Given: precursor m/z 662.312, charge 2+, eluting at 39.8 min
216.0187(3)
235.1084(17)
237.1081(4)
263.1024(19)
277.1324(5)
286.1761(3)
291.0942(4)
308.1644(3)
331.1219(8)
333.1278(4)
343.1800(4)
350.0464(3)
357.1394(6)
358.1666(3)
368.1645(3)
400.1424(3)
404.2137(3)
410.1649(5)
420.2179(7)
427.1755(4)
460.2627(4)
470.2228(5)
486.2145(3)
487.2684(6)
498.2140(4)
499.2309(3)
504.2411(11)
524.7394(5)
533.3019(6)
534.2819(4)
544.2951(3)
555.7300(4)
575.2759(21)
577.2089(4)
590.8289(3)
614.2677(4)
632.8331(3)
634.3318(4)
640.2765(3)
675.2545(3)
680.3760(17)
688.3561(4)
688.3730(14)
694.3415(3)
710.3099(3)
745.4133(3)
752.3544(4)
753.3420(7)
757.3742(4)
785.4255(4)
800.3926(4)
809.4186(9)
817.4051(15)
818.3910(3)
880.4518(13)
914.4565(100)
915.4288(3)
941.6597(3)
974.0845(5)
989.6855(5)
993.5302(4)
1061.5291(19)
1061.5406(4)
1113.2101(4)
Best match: DFFPEIAEAER 0.99
Calculated mass: 1322.6143 Da | Explained intensity: 46% | Stretches of unproven order: D1-F2, E8-R11
Assigned peaks:
216.0187(3) "?"
235.1084(17) "a_2"
237.1081(4) "?"
263.1024(19) "b_2"
277.1324(5) "?"
286.1761(3) "?"
291.0942(4) "?"
308.1644(3) "?"
331.1219(8) "?"
333.1278(4) "?"
343.1800(4) "?"
350.0464(3) "?"
357.1394(6) "?"
358.1666(3) "y_3-NH3"
368.1645(3) "?"
400.1424(3) "?"
404.2137(3) "?"
410.1649(5) "b_3"
420.2179(7) "?"
427.1755(4) "?"
460.2627(4) "?"
470.2228(5) "?"
486.2145(3) "?"
487.2684(6) "?"
498.2140(4) "?"
499.2309(3) "?"
504.2411(11) "y_4"
524.7394(5) "?"
533.3019(6) "?"
534.2819(4) "?"
544.2951(3) "?"
555.7300(4) "?"
575.2759(21) "y_5"
577.2089(4) "?"
590.8289(3) "?"
614.2677(4) "?"
632.8331(3) "?"
634.3318(4) "?"
640.2765(3) "?"
675.2545(3) "?"
680.3760(17) "?"
688.3561(4) "y_6"
688.3730(14) "?"
694.3415(3) "?"
710.3099(3) "?"
745.4133(3) "?"
752.3544(4) "?"
753.3420(7) "?"
757.3742(4) "?"
785.4255(4) "?"
800.3926(4) "?"
809.4186(9) "?"
817.4051(15) "y_7"
818.3910(3) "?"
880.4518(13) "?"
914.4565(100) "y_8"
915.4288(3) "?"
941.6597(3) "?"
974.0845(5) "?"
989.6855(5) "?"
993.5302(4) "?"
1061.5291(19) "y_9"
1061.5406(4) "?"
1113.2101(4) "?"

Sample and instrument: Organism of origin: Caulobacter vibrioides NA1000. Conditions of this sample: strain: NA1000; material: whole cells. Enzyme: trypsin. Run on timsTOF Pro.